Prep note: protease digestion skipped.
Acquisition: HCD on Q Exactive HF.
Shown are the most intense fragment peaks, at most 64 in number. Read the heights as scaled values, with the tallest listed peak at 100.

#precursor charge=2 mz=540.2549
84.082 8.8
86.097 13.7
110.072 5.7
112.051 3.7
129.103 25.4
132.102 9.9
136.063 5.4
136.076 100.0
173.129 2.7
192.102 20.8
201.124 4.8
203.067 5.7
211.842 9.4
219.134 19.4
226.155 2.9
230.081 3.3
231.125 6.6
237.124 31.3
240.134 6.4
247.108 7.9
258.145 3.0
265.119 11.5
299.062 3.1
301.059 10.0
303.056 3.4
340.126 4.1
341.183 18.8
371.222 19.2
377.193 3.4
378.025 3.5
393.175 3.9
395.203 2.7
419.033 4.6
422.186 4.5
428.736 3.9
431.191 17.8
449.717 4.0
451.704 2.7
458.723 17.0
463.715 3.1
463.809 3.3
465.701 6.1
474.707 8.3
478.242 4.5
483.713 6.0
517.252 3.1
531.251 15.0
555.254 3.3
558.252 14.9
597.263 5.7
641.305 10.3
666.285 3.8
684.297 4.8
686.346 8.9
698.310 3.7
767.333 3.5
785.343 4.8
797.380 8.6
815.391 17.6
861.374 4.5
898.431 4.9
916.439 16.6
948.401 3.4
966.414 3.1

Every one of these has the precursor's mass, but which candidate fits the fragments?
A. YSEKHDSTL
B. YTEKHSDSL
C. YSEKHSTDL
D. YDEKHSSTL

Candidate B. Matches among the b and y ions: 5 for A, 12 for B, 5 for C and 5 for D.

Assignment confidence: 99%
Matched peaks: 84.082 [imm(K-NH3)] | 86.097 [imm(L/I)] | 110.072 [imm(H)] | 132.102 [y1] | 136.076 [imm(Y)] | 201.124 [y2-H2O] | 203.067 [int. SD] | 219.134 [y2] | 237.124 [a2] | 240.134 [int. EK-H2O] | 247.108 [b2-H2O] | 258.145 [int. EK] | 265.119 [b2] | 340.126 [int. HSD] | 377.193 [int. EKH-H2O] | 395.203 [int. EKH] | 422.186 [b7-H2O++] | 431.191 [b7++] | 449.717 [y8-H2O++] | 458.723 [y8++] | 465.701 [b8-H2O++] | 474.707 [b8++] | 531.251 [p-H2O++] | 558.252 [y5] | 641.305 [b5-H2O] | 686.346 [y6] | 797.380 [y7-H2O] | 815.391 [y7] | 861.374 [b7] | 898.431 [y8-H2O] | 916.439 [y8] | 948.401 [b8]